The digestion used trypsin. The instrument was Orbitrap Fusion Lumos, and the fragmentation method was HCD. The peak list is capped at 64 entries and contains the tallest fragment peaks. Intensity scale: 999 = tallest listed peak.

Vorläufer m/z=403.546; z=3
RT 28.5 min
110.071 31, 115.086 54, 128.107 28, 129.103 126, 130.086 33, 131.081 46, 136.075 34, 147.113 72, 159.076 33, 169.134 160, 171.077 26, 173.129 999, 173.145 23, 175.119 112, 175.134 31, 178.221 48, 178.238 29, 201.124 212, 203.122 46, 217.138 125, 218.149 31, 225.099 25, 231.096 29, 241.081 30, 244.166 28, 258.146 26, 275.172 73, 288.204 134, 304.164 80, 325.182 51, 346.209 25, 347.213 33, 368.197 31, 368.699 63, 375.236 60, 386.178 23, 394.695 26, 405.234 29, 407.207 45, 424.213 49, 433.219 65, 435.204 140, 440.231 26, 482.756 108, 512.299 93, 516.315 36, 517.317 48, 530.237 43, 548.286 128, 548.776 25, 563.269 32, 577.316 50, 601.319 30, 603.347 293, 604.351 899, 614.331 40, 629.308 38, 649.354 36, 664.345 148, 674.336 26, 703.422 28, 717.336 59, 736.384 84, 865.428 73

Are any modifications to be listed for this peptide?
No reportable modification.

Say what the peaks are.
175.119: y1
288.204: y2
375.236: y3
512.299: y4
649.354: y5
325.182: y5^2
736.384: y6
368.699: y6^2
865.428: y7
433.219: y7^2
482.756: y8^2
424.213: y7-H2O^2
217.138: a2
110.071: immonium H

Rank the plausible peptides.
LMVESHHSLR
How sure: almost certain
Competing matches: none

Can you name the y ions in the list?
y1, y2, y3, y4, y5, y6, y7 and y8.

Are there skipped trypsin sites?
No missed sites.

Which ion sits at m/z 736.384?
The annotation at m/z 736.384 is y6, which stands for the last 6 residues (SHHSLR), charge 1+.